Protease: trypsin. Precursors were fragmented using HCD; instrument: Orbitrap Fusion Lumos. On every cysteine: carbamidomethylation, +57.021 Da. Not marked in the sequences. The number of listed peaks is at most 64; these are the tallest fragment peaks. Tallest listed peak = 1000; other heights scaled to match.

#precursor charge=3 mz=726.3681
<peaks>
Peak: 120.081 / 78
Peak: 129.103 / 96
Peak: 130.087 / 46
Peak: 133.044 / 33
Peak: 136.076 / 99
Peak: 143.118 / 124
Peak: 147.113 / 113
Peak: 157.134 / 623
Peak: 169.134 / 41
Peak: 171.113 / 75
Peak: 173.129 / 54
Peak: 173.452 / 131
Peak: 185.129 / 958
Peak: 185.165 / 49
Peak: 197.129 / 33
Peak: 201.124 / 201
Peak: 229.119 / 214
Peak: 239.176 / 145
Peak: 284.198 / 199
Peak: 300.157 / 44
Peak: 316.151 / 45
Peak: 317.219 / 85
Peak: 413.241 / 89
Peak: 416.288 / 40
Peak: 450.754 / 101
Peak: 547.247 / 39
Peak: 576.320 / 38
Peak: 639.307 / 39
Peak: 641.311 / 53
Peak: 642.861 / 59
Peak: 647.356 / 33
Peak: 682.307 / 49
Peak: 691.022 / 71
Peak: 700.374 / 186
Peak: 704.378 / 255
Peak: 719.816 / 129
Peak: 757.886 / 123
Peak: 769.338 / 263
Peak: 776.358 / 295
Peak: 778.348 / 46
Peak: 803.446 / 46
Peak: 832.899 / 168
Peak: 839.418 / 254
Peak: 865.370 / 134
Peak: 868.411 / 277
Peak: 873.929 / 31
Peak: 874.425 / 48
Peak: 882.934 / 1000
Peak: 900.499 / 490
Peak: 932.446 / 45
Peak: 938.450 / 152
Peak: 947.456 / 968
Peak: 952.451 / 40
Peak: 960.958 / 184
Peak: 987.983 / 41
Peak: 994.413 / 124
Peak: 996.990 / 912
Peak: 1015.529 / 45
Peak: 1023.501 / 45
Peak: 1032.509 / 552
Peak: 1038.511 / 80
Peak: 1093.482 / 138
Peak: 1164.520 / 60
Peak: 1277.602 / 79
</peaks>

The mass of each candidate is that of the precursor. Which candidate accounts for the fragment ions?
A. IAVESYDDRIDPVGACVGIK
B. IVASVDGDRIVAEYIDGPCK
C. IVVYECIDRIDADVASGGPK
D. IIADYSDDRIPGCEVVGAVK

Best fit: A

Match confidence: confident
Annotated peaks: [(147.113, "y1 +K"), (317.219, "y3 +GI"), (416.288, "y4 +V"), (576.320, "y5 +C"), (647.356, "y6 +A"), (704.378, "y7 +G"), (803.446, "y8 +V"), (900.499, "y9 +P"), (450.754, "y9++"), (1015.529, "y10 +D"), (642.861, "y12++ +RI"), (700.374, "y13++ +D"), (757.886, "y14++ +D"), (839.418, "y15++ +Y"), (882.934, "y16++ +S"), (947.456, "y17++ +E"), (996.990, "y18++ +V"), (1032.509, "y19++ +A"), (185.129, "b2 +IA"), (284.198, "b3 +V"), (413.241, "b4 +E"), (1277.602, "b11"), (639.307, "b11++"), (129.103, "y1-H2O"), (130.087, "y1-NH3"), (873.929, "y16-H2O++"), (874.425, "y16-NH3++"), (938.450, "y17-H2O++"), (987.983, "y18-H2O++"), (1023.501, "y19-H2O++"), (157.134, "a2"), (143.118, "int AV-CO"), (169.134, "int PV-CO"), (171.113, "int AV"), (197.129, "int PV"), (201.124, "int VE-CO"), (229.119, "int VE"), (300.157, "int AVE"), (316.151, "int VES"), (133.044, "immonium C(cam)"), (136.076, "immonium Y")]
Another precursor seems to contribute: AAEGHDENISREEIIAQGLVSEENYK [z=4] - y5 682.307, y6 769.338, y7 868.411, y9 1038.511